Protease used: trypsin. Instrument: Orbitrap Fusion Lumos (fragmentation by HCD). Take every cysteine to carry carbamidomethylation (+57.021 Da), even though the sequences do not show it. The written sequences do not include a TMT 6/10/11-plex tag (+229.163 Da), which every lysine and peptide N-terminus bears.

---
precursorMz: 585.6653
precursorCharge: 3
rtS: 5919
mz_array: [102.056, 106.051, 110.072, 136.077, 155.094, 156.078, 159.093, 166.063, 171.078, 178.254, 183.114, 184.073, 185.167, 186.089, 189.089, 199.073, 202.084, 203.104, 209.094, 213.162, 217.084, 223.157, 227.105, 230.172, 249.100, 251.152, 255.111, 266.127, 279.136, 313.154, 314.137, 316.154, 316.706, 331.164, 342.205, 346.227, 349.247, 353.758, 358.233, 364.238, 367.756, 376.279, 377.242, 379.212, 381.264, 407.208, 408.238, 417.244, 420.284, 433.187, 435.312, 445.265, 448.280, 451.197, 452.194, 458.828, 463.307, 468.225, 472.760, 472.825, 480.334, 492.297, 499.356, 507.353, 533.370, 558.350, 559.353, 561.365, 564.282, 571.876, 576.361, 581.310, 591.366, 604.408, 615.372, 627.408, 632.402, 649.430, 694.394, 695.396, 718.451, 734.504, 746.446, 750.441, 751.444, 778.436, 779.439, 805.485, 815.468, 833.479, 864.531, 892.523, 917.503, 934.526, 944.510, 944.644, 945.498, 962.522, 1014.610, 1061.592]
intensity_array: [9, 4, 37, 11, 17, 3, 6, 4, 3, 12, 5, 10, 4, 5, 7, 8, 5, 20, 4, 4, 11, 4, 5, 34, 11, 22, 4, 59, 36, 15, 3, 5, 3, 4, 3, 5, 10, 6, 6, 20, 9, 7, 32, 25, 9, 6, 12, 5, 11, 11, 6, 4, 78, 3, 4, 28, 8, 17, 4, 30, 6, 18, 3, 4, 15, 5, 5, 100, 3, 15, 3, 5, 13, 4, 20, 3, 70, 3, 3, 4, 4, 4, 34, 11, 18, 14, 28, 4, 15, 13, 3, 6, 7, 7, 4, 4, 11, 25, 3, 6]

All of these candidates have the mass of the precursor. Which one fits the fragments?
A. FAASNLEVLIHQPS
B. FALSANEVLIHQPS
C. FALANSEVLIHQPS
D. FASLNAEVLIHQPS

(C)

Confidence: 99%
Assignments:
102.056	imm(E)
106.051	y1
110.072	imm(H)
184.073	NS-H2O internal
185.167	VL-CO internal
186.089	AN internal
189.089	SE-CO internal
199.073	SE-H2O internal
202.084	NS internal
203.104	y2
213.162	VL internal
217.084	SE internal
223.157	IH-CO internal
230.172	intact tag
251.152	IH internal
266.127	HQ internal
313.154	y3-H2O
314.137	y3-NH3
316.154	SEV internal
331.164	y3
342.205	EVL internal
349.247	a1
364.238	LIH internal
377.242	b1
379.212	IHQ internal
420.284	a2
448.280	b2
451.197	y4-NH3
463.307	VLIH internal
468.225	y4
492.297	LIHQ internal
533.370	a3
561.365	b3
564.282	y5-NH3
581.310	y5
604.408	a4
632.402	b4
694.394	y6
718.451	a5
746.446	b5
805.485	a6
815.468	b6-H2O
833.479	b6
934.526	a7
944.510	b7-H2O
945.498	b7-NH3
962.522	b7
1061.592	b8